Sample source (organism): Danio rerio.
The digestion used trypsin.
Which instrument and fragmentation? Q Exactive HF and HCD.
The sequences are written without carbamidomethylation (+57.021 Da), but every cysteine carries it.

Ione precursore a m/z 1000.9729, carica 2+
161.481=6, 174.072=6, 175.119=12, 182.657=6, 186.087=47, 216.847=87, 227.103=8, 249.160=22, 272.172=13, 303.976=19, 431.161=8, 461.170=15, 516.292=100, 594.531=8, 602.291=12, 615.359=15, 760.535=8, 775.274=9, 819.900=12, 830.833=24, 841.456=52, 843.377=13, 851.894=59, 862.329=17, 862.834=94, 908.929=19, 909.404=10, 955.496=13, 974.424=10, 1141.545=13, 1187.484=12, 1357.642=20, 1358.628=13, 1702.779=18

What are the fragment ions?
y4+	516.292
y15++	851.894
y7+	841.456
b2+	186.087
y12+	1357.642
y15+	1702.779
int. PTM[Oxidation]D	461.170
y5+	615.359
y8+	955.496
y15-NH3++	843.377
y2+	272.172
y1+	175.119
int. PE	227.103

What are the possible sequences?
ANIPTM[Oxidation]DTGENPEVPFPR - 0.99